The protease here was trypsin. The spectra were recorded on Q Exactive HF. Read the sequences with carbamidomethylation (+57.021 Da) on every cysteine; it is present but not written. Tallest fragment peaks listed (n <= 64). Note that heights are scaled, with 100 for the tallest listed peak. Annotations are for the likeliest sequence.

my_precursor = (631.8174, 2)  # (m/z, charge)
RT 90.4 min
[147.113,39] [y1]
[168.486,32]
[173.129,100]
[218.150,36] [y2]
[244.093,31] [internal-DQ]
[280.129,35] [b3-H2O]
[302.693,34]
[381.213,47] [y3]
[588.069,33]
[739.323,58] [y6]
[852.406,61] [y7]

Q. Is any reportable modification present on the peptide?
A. Yes; cyclisation to pyroglutamate on the N-terminus.

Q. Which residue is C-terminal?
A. The residue is lysine (K).

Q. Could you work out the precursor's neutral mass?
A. 1261.620 Da, calculated as (m/z − 1.00728) × 2.

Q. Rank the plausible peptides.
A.
1) (pyro)-QVSLLDQDYAK | 99%

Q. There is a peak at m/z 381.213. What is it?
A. The identity of the m/z 381.213 peak is y3: the last 3 residues (YAK), charge 1+.